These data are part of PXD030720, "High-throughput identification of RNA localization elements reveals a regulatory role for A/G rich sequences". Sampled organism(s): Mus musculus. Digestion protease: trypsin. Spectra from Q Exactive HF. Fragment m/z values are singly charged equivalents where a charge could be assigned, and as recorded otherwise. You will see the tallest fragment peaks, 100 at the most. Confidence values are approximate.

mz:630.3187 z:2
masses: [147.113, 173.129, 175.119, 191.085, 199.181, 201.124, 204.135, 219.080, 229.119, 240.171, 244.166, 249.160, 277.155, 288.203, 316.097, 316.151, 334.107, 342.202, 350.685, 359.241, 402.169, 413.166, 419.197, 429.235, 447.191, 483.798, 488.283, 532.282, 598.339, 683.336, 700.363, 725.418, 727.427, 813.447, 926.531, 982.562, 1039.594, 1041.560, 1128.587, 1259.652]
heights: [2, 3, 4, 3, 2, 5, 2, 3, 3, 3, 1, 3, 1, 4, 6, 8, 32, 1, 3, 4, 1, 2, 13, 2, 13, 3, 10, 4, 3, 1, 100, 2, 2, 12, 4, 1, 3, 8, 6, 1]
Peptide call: MSDLIPDEALR (99%)
Calculated monoisotopic mass: 1258.6227 Da | Cleavages seen: 9 of 10 | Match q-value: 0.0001 | Protein match: E3 SUMO-protein ligase NSE2 (Nsmce2, Q91VT1) | Position in protein: 222-232 | Stretches of unproven order: P6-D7
Peak identities: 175.119 [y1]; 288.203 [y2]; 359.241 [y3]; 488.283 [y4]; 700.363 [y6]; 350.685 [y6++]; 813.447 [y7]; 926.531 [y8]; 1041.560 [y9]; 1128.587 [y10]; 219.080 [b2]; 334.107 [b3]; 447.191 [b4]; 683.336 [y6-NH3]; 316.097 [b3-H2O]; 191.085 [a2]; 419.197 [a4]; 201.124 [int. DL-CO]; 229.119 [int. DL]; 316.151 [int. SDL]; 342.202 [int. DLI]; 413.166 [int. PDEA]; 429.235 [int. SDLI]